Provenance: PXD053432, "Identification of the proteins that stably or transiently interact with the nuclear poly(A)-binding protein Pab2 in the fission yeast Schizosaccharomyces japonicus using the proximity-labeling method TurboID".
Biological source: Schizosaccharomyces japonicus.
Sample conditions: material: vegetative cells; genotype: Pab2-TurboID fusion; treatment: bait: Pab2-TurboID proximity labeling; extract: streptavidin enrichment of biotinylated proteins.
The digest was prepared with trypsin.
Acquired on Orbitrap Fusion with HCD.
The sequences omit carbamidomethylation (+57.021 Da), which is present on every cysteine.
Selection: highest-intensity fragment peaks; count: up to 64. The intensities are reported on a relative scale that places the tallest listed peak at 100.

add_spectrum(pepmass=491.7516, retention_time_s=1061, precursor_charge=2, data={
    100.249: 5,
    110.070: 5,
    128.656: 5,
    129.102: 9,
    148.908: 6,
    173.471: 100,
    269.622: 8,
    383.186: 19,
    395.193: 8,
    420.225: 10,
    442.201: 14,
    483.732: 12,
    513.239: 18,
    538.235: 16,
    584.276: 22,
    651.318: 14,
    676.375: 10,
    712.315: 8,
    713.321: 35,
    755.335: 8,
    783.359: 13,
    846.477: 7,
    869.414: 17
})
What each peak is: y(8)+ 713.321, y(7)+ 584.276, y(6)+ 513.239, y(10)+ 869.414, y(5)+ 442.201, H immonium 110.070
Top candidate: LGVEAAGGHAT (firm, 99%)
Modified residues: none
Elemental formula: C41H67N13O15
Precursor mass error: +0.7 ppm
Intensity explained: 30%
Bonds covered: 5 of 10
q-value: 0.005
Protein match: Ubiquitinated histone-like protein Uhp1 (obr1, B6K0X9)
Residues: 83-93
Protein's organism: Schizosaccharomyces japonicus
Neutral mass: 981.489 Da
Order not shown by the fragments: G2-V3, G7-T11